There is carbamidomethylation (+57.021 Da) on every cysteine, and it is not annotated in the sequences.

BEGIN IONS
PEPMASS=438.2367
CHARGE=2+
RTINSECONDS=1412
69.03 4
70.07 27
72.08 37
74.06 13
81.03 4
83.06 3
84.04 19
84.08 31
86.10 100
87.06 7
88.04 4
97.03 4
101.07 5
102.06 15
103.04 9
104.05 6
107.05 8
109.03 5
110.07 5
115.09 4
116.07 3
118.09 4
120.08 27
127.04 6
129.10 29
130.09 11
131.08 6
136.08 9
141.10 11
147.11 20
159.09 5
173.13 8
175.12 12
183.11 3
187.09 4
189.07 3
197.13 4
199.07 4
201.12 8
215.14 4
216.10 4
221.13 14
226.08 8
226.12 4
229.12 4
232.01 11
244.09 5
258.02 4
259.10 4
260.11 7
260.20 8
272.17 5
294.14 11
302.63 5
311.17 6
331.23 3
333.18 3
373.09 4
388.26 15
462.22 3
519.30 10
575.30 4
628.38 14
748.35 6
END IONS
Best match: ENIMGALK, probability 0.99
Mods: none | Molecular formula: C37H66N10O12S | Calculated mass: 874.4582 Da | Share of listed intensity explained: 46% | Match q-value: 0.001 | Protein match: Tripartite motif protein, putative (PF3D7_1307900, Q8IEN6) | Protein positions: 19-26 | Taxon: Plasmodium falciparum | Neutral mass: 874.459 Da | Residues whose order the peaks leave open: E1-N2
Peak annotations: 84.04 immonium E-18, 84.08 immonium K-17, 86.10 immonium L/I, 87.06 immonium N, 102.06 a1, 104.05 immonium M, 129.10 y1-18, 130.09 y1-17, 147.11 y1, 216.10 a2, 226.08 b2-18, 244.09 b2, 260.11 int(MGA), 260.20 y2, 331.23 y3, 388.26 y4, 519.30 y5

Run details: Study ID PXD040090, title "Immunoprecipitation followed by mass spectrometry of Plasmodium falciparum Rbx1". The sample comes from Plasmodium falciparum 3D7. Sample conditions: treatment: Myc-Trap immunoprecipitation; extract: anti-Myc immunoprecipitate eluate. The peptides result from digestion with trypsin. Instrument: Q Exactive HF; fragmentation: HCD.